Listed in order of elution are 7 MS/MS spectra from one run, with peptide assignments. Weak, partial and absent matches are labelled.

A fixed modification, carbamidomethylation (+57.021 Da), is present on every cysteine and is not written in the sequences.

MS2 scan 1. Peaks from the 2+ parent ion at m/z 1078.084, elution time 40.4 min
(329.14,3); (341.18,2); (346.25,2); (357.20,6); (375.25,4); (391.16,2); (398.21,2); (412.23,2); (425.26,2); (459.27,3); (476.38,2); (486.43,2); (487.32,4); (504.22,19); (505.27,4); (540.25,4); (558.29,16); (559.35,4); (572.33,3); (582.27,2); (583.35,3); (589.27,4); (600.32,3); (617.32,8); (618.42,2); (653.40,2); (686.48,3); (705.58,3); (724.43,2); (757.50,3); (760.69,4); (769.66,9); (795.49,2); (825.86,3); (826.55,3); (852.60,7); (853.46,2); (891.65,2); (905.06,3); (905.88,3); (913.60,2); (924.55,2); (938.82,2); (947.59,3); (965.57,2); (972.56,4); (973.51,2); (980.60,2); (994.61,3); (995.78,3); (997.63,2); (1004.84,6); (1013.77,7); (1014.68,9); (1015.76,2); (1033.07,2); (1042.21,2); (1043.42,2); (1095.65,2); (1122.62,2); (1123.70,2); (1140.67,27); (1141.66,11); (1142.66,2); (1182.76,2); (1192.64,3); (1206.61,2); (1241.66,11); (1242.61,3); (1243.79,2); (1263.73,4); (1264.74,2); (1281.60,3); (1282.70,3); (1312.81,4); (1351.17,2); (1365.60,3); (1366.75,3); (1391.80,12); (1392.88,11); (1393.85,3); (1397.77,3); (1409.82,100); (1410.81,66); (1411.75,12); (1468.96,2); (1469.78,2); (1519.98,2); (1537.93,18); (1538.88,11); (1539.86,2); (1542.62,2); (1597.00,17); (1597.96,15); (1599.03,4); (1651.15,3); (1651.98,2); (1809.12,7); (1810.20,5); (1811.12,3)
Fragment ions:
- y3, 346.25
- b3-H2O, 357.20
- b3, 375.25
- a4, 476.38
- b4-NH3, 487.32
- b4, 504.22
- b4 M+1, 505.27
- y5-H2O, 540.25
- y5, 558.29
- y5 M+1, 559.35
- a5, 589.27
- b5-NH3, 600.32
- b5, 617.32
- b5 M+1, 618.42
- y6, 686.48
- y14++, 705.58
- y7, 757.50
- y15++, 769.66
- b8, 913.60
- y18++, 947.59
- y9, 972.56
- y9 M+1, 973.51
- b9-NH3, 997.63
- b9, 1014.68
- b9 M+1, 1015.76
- y11-H2O, 1122.62
- y11, 1140.67
- y11 M+1, 1141.66
- b11, 1182.76
- y12, 1241.66
- y12 M+1, 1242.61
- y13, 1312.81
- y14-H2O, 1391.80
- y14-H2O M+1, 1392.88
- b13, 1397.77
- y14, 1409.82
- y14 M+1, 1410.81
- y15-H2O, 1519.98
- y15, 1537.93
- y15 M+1, 1538.88
- b15, 1597.00
- b15 M+1, 1597.96
- y16, 1651.15
- y16 M+1, 1651.98
- b17, 1809.12
- b17 M+1, 1810.20
Peptide call: FINEIKPATPASQAKPDQAK with an M+1 precursor, near certain, 99%
Calculated monoisotopic mass: 2153.1481 Da | Backbone bonds with an ion: 13 of 19 | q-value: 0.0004 | Source protein: PB1 domain-containing protein (mhp683, Q5ZZM4)

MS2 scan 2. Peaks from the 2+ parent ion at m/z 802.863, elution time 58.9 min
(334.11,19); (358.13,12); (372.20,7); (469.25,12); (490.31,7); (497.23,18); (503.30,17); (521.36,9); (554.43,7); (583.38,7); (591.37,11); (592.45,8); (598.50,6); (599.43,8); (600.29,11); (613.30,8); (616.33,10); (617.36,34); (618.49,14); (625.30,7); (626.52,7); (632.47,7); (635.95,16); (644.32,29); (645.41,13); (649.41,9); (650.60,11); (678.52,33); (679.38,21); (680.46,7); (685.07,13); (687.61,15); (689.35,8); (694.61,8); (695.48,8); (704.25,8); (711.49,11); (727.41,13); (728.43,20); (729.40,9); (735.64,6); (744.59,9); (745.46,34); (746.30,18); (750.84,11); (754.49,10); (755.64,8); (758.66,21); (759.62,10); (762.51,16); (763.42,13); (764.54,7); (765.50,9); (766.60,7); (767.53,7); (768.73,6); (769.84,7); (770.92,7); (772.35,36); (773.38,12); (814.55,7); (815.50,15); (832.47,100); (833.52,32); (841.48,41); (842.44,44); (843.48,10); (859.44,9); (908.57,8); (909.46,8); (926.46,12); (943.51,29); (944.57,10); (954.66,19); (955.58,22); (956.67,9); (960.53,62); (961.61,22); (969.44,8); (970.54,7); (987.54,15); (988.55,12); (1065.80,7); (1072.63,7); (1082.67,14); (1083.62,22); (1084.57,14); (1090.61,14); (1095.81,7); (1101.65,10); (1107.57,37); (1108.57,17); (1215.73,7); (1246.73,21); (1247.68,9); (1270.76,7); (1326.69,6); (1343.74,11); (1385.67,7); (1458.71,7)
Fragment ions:
- b3, 334.11
- y3-NH3, 372.20
- a4, 469.25
- b4, 497.23
- y4, 503.30
- y9++, 554.43
- y5-H2O, 599.43
- y5-NH3, 600.29
- a5, 616.33
- y5, 617.36
- y5 M+1, 618.49
- y10++, 635.95
- b5, 644.32
- b5 M+1, 645.41
- y6, 745.46
- y6 M+1, 746.30
- b6, 772.35
- b6 M+1, 773.38
- y7-H2O, 814.55
- y7, 832.47
- y7 M+1, 833.52
- b7-H2O, 841.48
- b7, 859.44
- y8-NH3, 943.51
- y8-NH3 M+1, 944.57
- y8, 960.53
- y8 M+1, 961.61
- b8-H2O, 969.44
- b8, 987.54
- b8 M+1, 988.55
- b9, 1101.65
- y9, 1107.57
- y9 M+1, 1108.57
- y10, 1270.76
- b11-NH3, 1326.69
- b11, 1343.74
- y11, 1385.67
Peptide call: AFDYFQSQNNQNK with an M+1 precursor, near certain, 99%
Calculated monoisotopic mass: 1602.7063 Da | Backbone bonds with an ion: 9 of 12 | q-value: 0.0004 | Source protein: Membrane insertase YidC/Oxa/ALB C-terminal domain-containing protein (mhp697, Q5ZZL1)

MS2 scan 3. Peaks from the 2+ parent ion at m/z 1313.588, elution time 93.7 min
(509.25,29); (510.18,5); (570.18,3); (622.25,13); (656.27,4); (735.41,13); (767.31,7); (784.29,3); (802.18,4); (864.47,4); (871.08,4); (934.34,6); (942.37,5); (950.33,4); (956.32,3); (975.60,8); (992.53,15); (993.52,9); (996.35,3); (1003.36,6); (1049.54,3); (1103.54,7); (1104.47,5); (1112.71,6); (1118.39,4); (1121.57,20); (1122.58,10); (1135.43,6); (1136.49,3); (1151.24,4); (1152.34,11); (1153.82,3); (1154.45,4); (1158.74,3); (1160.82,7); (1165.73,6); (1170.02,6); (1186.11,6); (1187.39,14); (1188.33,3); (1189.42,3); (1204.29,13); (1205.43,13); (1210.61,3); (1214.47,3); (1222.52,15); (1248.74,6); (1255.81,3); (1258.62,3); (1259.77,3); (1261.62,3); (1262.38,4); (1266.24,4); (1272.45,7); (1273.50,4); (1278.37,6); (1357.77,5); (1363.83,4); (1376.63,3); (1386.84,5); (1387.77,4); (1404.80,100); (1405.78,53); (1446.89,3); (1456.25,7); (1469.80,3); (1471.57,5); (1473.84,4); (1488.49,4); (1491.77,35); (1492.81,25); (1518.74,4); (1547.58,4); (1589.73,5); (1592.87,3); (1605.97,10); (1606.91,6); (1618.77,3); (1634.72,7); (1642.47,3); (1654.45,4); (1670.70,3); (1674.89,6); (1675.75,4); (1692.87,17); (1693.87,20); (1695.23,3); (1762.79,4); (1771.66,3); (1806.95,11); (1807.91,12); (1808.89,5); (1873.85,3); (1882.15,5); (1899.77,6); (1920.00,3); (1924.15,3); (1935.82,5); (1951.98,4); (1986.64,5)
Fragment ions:
- y4, 509.25
- y4 M+1, 510.18
- y5, 622.25
- y6, 735.41
- y7, 864.47
- b10, 934.34
- y8-NH3, 975.60
- y8, 992.53
- y8 M+1, 993.52
- b11-H2O, 1003.36
- b12-NH3, 1118.39
- y9, 1121.57
- y9 M+1, 1122.58
- b12, 1135.43
- b12 M+1, 1136.49
- y22-H2O++, 1204.29
- b13, 1222.52
- y11, 1404.80
- y11 M+1, 1405.78
- y12-H2O, 1473.84
- y12, 1491.77
- y12 M+1, 1492.81
- y13, 1605.97
- y13 M+1, 1606.91
- b16, 1634.72
- y14-H2O, 1674.89
- y14, 1692.87
- y14 M+1, 1693.87
- b17, 1762.79
- y15, 1807.91
- y15 M+1, 1808.89
- b18-H2O, 1873.85
Peptide call: NSSNSGGSQN[+0.9840]SNSPWEQEIISQFK, likely, 75%; or N[+0.9840]SSNSGGSQNSNSPWEQEIISQFK, long shot, 10%; or NSSNSGGSQ[+0.9840]NSNSPWEQEIISQFK, long shot, 5%; or NSSNSGGSQNSN[+0.9840]SPWEQEIISQFK, long shot, 5%
The peaks do not settle the modification site.
Source protein: Uncharacterized protein (mhp493, Q600G2)

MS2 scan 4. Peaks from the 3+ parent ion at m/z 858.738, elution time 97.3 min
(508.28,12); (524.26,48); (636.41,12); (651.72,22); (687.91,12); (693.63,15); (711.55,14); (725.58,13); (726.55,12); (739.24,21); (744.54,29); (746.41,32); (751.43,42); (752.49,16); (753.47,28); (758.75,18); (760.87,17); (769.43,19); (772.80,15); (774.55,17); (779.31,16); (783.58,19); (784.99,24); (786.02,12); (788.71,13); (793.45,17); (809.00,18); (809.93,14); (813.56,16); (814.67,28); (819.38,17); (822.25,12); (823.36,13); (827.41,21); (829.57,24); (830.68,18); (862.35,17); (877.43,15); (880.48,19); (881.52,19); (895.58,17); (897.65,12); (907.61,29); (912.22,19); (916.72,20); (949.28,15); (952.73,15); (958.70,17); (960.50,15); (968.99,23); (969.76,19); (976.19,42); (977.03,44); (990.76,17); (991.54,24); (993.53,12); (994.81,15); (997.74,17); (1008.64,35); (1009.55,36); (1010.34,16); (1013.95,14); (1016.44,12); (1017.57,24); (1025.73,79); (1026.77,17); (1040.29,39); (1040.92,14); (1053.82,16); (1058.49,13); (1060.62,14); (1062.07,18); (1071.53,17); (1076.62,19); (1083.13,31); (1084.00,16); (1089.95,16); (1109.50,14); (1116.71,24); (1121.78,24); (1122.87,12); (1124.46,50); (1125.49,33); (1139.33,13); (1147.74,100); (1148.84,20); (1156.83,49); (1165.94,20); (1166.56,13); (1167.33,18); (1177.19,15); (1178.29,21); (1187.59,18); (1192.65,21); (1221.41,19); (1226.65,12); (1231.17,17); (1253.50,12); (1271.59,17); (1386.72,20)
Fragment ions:
- y4, 524.26
- y10++, 636.41
- b6, 711.55
- b12++, 725.58
- y6, 751.43
- y6 M+1, 752.49
- y7, 880.48
- b15++, 912.22
- b16++, 968.99
- y8, 1009.55
- b17++, 1025.73
- b18++, 1083.13
- y18++, 1109.50
- b9, 1116.71
- y9, 1124.46
- y9 M+1, 1125.49
- b19-H2O++, 1147.74
- b19++, 1156.83
- b10, 1187.59
- y10, 1271.59
- y11, 1386.72
Peptide call: IELNKLEEFADFDEENIDFDK with an M+1 precursor, near certain, 99%
Calculated monoisotopic mass: 2572.1857 Da | Backbone bonds with an ion: 13 of 20 | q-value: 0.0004 | Source protein: DNA-directed RNA polymerase subunit beta (rpoB, Q5ZZS1)

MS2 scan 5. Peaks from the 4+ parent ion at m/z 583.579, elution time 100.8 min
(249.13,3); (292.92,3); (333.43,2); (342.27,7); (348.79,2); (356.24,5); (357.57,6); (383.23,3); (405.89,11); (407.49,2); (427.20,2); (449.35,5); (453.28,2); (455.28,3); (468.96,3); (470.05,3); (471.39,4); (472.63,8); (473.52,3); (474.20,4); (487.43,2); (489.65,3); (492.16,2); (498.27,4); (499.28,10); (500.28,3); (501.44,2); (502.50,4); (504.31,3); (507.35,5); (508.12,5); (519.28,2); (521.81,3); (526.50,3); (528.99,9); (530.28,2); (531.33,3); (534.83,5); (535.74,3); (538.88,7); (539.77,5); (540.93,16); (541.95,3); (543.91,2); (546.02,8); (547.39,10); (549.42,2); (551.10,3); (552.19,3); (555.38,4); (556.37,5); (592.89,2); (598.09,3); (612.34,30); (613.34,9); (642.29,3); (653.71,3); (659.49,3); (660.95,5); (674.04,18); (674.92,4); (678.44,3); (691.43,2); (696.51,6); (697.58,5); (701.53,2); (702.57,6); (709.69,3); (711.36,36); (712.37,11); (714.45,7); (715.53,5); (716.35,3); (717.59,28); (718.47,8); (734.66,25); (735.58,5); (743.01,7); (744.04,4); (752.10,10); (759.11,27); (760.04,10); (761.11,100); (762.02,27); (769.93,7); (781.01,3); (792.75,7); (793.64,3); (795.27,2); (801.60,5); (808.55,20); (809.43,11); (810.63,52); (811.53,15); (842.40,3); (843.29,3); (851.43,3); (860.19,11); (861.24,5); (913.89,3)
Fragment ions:
- b7++, 405.89
- b4, 499.28
- b4 M+1, 500.28
- y14+++, 540.93
- b5, 612.34
- b5 M+1, 613.34
- y11++, 674.04
- b6, 711.36
- b6 M+1, 712.37
- y12++, 717.59
- y13-H2O++, 752.10
- y13++, 761.11
- y7-H2O, 808.55
- y14++ or b7, 810.63
- y15++, 860.19
Peptide call: NRDILVVSSYLDELKPIIDK with an M+1 precursor, very likely, 90%
Calculated monoisotopic mass: 2329.2893 Da | Backbone bonds with an ion: 6 of 19 | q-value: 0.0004 | Source protein: Probable cytosol aminopeptidase (pepA, Q600J3)

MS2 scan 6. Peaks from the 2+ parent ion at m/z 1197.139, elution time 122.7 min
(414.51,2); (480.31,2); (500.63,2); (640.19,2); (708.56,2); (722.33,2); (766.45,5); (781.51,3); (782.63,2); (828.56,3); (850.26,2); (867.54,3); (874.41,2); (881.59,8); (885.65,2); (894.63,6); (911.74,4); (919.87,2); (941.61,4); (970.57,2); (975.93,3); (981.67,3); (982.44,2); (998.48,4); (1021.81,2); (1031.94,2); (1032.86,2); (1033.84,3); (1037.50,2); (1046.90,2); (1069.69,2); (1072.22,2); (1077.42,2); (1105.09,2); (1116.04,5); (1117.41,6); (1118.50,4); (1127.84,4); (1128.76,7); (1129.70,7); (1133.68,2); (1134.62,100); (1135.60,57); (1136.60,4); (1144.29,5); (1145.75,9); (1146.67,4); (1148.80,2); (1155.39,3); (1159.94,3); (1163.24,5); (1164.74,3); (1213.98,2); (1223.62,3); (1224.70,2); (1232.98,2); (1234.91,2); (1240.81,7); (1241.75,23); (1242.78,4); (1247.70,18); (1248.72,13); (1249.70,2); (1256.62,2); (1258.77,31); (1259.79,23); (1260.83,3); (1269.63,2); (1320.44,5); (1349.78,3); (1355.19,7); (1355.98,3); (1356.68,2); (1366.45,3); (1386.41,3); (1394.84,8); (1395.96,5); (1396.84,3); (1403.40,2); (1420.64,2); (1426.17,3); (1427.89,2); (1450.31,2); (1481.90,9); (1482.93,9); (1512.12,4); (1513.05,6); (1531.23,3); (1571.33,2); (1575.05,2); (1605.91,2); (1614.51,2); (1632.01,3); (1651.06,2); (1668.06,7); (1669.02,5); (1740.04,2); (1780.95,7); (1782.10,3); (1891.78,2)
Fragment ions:
- b7-NH3, 708.56
- y6, 766.45
- y7, 881.59
- b8-NH3, 894.63
- b8, 911.74
- b9-NH3, 981.67
- b10-H2O, 1127.84
- b10-NH3, 1128.76
- y10, 1134.62
- y10 M+1, 1135.60
- b10, 1145.75
- b10 M+1, 1146.67
- b11-H2O, 1240.81
- b11-NH3, 1241.75
- b11-NH3 M+1, 1242.78
- y11, 1247.70
- y11 M+1, 1248.72
- b11, 1258.77
- b11 M+1, 1259.79
- y12 or b13-H2O, 1394.84
- y13, 1481.90
- y13 M+1, 1482.93
- y15, 1780.95
- y15 M+1, 1782.10
Peptide call: LLNSAILWSFIPGVDNYDLNK with an M+1 precursor, very likely, 85%
Calculated monoisotopic mass: 2391.2474 Da | Backbone bonds with an ion: 6 of 20 | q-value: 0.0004 | Source protein: DUF31 domain-containing protein (mhp244, Q601F8)

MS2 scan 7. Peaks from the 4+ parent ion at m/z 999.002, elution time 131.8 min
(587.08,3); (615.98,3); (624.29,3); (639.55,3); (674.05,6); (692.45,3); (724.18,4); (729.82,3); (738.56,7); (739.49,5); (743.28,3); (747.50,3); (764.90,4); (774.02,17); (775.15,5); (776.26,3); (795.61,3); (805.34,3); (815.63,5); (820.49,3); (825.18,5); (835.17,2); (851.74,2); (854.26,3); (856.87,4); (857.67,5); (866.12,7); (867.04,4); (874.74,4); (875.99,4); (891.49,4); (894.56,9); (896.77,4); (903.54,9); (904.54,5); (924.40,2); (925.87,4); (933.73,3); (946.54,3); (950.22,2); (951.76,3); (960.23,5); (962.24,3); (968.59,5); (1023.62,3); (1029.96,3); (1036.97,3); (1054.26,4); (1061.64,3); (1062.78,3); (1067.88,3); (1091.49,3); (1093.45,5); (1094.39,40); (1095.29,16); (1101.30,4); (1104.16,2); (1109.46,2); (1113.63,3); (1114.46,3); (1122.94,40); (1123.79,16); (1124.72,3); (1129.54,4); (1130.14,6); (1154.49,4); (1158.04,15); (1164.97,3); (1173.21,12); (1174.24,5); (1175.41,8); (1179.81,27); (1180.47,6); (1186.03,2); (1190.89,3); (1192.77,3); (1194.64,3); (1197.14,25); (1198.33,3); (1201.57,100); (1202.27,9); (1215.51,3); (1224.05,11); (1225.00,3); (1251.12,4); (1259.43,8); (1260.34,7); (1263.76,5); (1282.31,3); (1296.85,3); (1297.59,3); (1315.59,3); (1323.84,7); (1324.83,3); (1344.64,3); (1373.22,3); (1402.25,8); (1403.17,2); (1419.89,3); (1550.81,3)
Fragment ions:
- y6, 692.45
- b15++, 774.02
- y7, 820.49
- y8, 891.49
- b18-H2O++, 894.56
- b18++, 903.54
- y22++, 1094.39
- y23++, 1122.94
- y24++, 1173.21
- b37-H2O+++ or b37-NH3+++, 1202.27
- y25++, 1224.05
- y26++, 1259.43
- y12, 1263.76
- y14, 1419.89
- y15, 1550.81
Peptide call: TPGHPEYGHTLGVEATTGPLGQGIAMGVGLAMAQAHLHSK with an M+1 precursor, very likely, 95%
Calculated monoisotopic mass: 3990.9833 Da | Backbone bonds with an ion: 11 of 39 | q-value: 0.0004 | Source protein: transketolase (tktA, Q600M4)

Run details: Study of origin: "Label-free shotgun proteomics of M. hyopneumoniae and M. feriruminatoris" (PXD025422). The study covers Mesomycoplasma hyopneumoniae 232 and Mycoplasma feriruminatoris. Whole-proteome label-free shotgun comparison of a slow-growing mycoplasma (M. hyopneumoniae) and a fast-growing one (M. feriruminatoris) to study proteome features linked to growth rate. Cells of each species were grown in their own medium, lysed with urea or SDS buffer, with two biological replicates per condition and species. Sample conditions: strain: 232; material: cells; medium: Hayflick medium without glucose with 0.5% sodium pyruvate; time: 48 h growth. The digestion used trypsin. Instrument: LTQ Orbitrap Velos, CID. Expect fragment mass errors of up to 0.5 m/z.